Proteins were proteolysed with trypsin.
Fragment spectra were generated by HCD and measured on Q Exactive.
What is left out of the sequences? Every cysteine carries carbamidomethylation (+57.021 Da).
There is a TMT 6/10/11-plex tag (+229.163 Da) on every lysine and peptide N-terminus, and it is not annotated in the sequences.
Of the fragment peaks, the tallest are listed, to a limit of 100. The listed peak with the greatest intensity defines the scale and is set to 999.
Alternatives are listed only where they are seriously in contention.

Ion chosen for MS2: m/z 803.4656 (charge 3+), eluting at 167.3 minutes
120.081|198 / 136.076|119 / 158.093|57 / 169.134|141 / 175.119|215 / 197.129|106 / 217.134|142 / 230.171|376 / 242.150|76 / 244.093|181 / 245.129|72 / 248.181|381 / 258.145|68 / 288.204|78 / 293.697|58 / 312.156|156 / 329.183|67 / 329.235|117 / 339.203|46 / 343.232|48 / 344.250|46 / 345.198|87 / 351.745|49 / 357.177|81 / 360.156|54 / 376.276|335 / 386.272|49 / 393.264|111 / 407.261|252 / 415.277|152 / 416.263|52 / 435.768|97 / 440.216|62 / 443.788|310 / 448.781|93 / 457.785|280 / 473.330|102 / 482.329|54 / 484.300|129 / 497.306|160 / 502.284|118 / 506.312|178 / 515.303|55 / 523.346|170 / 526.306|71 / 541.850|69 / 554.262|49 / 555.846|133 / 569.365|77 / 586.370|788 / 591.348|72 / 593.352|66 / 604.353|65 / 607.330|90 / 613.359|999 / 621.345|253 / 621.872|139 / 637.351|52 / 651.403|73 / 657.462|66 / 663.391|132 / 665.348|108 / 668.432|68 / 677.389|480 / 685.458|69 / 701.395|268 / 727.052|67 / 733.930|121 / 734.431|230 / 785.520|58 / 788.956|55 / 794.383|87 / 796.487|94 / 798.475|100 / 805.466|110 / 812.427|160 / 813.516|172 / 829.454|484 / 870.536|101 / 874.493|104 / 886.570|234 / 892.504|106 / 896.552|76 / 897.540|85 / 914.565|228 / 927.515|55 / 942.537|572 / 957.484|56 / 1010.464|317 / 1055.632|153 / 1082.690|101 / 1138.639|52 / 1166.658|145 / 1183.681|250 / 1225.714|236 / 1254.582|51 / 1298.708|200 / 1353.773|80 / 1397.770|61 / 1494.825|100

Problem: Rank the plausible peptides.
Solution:
1. RISVQTPVDQLLQDGLQLR [0.99]

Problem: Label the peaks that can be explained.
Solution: {"y1+": 175.119, "y2+": 288.204, "y3+": 416.263, "y5+": 586.370, "y6+": 701.395, "y7+": 829.454, "y8+": 942.537, "y9+": 1055.632, "y10+": 1183.681, "y11+": 1298.708, "y12+": 1397.770, "y13+": 1494.825, "y17+++": 637.351, "b1+": 386.272, "b3++": 293.697, "b4+": 685.458, "b4++": 343.232, "b5+": 813.516, "b5++": 407.261, "b6+": 914.565, "b6++": 457.785, "b7++": 506.312, "b8++": 555.846, "b9+": 1225.714, "b9++": 613.359, "b10+": 1353.773, "b10++": 677.389, "b11++": 733.930, "y1-NH3+": 158.093, "y7-NH3+": 812.427, "y10-NH3+": 1166.658, "b2-NH3+": 482.329, "b3-NH3+": 569.365, "b4-NH3+": 668.432, "b5-NH3+": 796.487, "b6-H2O+": 896.552, "b6-NH3+": 897.540, "b6-H2O++": 448.781, "b7-H2O++": 497.306, "b9-H2O++": 604.353, "a4+": 657.462, "a5+": 785.520, "a6+": 886.570, "internal PV-CO": 169.134, "internal PV": 197.129, "internal QL": 242.150, "internal DQ": 244.093, "internal PVD": 312.156, "internal VQT": 329.183, "internal DQL": 357.177, "internal PVDQ": 440.216, "cleaved tag": 230.171}